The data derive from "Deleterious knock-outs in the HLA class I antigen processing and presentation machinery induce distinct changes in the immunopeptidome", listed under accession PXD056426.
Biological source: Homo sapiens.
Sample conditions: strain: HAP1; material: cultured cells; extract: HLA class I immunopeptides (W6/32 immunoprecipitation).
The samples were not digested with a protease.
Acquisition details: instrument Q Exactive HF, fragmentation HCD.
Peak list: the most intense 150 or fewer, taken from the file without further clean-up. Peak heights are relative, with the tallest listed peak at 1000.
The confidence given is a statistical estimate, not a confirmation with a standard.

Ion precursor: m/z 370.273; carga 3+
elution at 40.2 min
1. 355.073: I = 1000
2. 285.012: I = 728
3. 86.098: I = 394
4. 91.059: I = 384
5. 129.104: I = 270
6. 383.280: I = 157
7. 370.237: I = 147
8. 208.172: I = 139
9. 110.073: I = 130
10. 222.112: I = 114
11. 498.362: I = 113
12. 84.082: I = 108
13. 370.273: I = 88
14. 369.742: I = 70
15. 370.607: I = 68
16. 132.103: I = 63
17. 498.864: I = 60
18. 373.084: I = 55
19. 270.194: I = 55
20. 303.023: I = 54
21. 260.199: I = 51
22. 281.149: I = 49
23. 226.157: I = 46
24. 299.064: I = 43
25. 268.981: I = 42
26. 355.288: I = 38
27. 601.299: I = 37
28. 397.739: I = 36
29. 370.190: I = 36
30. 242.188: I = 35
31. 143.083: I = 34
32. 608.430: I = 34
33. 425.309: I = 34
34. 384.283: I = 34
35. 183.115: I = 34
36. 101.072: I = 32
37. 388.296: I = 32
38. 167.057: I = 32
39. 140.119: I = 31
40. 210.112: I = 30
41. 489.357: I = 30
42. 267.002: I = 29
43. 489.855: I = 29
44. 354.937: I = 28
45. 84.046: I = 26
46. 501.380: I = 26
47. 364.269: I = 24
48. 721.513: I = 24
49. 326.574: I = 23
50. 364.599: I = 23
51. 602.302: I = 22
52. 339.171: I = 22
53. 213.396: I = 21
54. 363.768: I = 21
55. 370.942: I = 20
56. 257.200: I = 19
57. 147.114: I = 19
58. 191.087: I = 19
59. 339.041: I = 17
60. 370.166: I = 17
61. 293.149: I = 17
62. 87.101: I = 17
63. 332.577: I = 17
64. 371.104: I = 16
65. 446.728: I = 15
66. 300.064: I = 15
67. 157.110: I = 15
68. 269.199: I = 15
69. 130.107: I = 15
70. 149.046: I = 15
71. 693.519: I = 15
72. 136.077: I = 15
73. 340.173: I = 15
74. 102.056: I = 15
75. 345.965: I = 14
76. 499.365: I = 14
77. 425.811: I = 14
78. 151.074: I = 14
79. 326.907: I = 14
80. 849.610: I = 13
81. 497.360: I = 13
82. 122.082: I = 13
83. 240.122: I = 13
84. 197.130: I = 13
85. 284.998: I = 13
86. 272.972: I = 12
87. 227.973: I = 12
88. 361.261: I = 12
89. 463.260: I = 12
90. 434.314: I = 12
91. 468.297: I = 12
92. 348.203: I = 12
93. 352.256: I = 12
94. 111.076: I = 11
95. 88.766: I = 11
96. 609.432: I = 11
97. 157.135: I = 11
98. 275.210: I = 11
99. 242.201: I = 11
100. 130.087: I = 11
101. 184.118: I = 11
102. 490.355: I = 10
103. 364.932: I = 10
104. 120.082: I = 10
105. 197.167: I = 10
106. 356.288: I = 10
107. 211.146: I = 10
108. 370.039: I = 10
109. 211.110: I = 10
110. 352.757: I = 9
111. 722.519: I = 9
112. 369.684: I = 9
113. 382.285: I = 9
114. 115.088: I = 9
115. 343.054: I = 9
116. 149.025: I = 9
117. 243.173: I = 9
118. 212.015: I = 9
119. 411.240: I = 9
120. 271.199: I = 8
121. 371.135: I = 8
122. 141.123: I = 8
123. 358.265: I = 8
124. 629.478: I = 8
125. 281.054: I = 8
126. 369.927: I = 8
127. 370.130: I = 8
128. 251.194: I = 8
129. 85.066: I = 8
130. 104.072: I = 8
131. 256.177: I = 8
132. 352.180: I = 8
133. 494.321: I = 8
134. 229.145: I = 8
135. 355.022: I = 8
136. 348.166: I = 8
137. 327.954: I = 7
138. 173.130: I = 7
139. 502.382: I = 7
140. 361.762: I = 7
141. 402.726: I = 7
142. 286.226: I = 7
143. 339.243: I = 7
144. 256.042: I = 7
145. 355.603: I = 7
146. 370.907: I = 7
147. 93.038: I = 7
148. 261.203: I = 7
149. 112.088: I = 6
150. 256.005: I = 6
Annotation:
132.103 → y1
260.199 → y2
388.296 → y3
501.380 → y4
251.194 → y4^2
629.478 → y5
363.768 → y6^2
270.194 → b2
383.280 → b3
608.430 → b5
721.513 → b6
361.261 → b6^2
849.610 → b7
425.309 → b7^2
489.357 → b8^2
242.188 → y2-H2O
243.173 → y2-NH3
352.256 → b6-H2O^2
242.201 → a2
355.288 → a3
693.519 → a6
364.269 → prec-H2O^3
370.273 → prec^3
84.082 → Imm-K-NH3
86.098 → Imm-L/I
112.088 → Imm-R-NH3
87.101 → Imm-L/I 13C
261.203 → y2 13C
271.199 → b2 13C
352.757 → b6-H2O^2 13C
356.288 → a3 13C
361.762 → b6^2 13C
364.599 → prec-H2O^3 13C
364.932 → prec-H2O^3 13C2
370.607 → prec^3 13C
370.942 → prec^3 13C2
384.283 → b3 13C
425.811 → b7^2 13C
489.855 → b8^2 13C
490.355 → b8^2 13C2
502.382 → y4 13C
609.432 → b5 13C
722.519 → b6 13C
Peptide candidates:
1. RLLPKLKKI, 98%
PTMs: none; Backbone bonds with an ion: 7 of 8; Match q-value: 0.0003; From protein: Mis18-binding protein 1 (MIS18BP1, Q6P0N0); Residues whose order the peaks leave open: R1-L2